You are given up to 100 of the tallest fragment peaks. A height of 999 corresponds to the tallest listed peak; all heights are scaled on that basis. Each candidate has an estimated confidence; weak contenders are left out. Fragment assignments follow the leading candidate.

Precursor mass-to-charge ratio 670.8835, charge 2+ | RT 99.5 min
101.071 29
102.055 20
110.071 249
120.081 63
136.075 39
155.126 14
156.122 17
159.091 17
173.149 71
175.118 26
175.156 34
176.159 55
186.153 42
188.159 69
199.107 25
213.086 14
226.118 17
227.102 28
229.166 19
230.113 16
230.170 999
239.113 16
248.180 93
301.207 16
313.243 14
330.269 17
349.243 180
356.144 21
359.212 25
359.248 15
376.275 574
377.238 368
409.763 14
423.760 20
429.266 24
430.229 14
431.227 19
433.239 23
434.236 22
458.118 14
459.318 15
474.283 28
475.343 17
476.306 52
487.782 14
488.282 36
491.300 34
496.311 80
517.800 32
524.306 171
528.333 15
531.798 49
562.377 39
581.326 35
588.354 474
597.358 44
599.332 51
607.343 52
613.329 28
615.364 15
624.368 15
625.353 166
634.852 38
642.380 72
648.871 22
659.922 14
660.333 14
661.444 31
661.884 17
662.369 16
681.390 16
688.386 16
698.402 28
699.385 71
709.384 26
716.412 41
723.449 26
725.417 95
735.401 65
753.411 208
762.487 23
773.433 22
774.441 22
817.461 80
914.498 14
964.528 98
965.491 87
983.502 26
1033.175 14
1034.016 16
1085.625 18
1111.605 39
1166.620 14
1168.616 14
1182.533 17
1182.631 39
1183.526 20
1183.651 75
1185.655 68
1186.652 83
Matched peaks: 376.275 [y1]; 491.300 [y2]; 588.354 [y3]; 716.412 [y4]; 817.461 [y5]; 964.528 [y6]; 377.238 [b1]; 524.306 [b2]; 625.353 [b3]; 753.411 [b4]; 965.491 [b6]; 359.248 [y1-NH3]; 698.402 [y4-H2O]; 699.385 [y4-NH3]; 607.343 [b3-H2O]; 735.401 [b4-H2O]; 349.243 [a1]; 496.311 [a2]; 597.358 [a3]; 725.417 [a4]; 661.884 [precursor-H2O++]; 662.369 [precursor-NH3++]; 213.086 [int PD]; 226.118 [int QP]; 230.113 [int TQ]; 101.071 [imm Q]; 120.081 [imm F]; 230.170 [tag ion]
Matches:
#1 (tmt)-FFTQPDK(tmt): 0.99
Theoretical neutral mass: 1339.7542 Da
Precursor error: -1.3 ppm
Share of listed intensity explained: 64%
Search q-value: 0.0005
Protein match: Sister chromatid cohesion protein PDS5 homolog B (Pds5b, Q4VA53)
Residues: 1097-1103
Taxon: Mus musculus

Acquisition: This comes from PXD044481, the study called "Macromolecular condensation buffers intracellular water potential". Material from Mus musculus was analysed. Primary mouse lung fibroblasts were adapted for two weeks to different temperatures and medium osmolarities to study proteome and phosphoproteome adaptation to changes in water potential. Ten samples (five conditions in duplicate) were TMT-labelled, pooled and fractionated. Recorded for this sample: material: primary lung fibroblasts; tmt channels: control, hypoosmotic, hyperosmotic, low temperature, high temperature (duplicates) mixed in one run. Enzyme: trypsin. Setup: Q Exactive, HCD.